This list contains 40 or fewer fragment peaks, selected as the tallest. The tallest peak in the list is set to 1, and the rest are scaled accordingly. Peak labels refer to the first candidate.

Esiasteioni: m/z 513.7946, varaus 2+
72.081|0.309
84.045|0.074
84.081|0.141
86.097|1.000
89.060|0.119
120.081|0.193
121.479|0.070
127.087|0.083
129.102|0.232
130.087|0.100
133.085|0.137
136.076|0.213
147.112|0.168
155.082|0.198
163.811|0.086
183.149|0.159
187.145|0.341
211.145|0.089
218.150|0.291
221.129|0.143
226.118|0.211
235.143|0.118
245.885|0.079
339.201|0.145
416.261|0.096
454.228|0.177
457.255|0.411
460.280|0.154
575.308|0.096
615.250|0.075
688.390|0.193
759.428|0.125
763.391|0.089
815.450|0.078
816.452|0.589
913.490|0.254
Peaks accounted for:
Imm-L/I	86.097
y8	816.452
y9 2+	457.255
y2	218.150
y9	913.490
y1-H2O	129.102
internal-PGA	226.118
internal-PG	155.082
y6	688.390
internal-PGAID	454.228
y1	147.112
a2	183.149
y4	460.280
b4	339.201
Imm-K-NH3	84.081
y7	759.428
y1-NH3	130.087
y5	575.308
b2	211.145
internal-PG-CO	127.087
Matches:
1. IPGAIDLQ(deam)AK, very high, 98%
Molecular formula: C46H79N11O15; Mass error: -1.0 ppm; Bond coverage: 8 of 9; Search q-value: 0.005; Source protein: Hemicentin-1 (HMCN1, A0A2B4SKM3); Protein's organism: Stylophora pistillata; Precursor neutral mass: 1025.575 Da

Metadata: The sample was taken from Stylophora pistillata. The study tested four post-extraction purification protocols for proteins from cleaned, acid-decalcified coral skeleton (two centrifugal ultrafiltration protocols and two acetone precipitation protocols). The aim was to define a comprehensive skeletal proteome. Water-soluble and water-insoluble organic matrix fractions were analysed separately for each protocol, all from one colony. The sample was digested using trypsin. The experiment used Orbitrap Fusion Lumos as its mass spectrometer.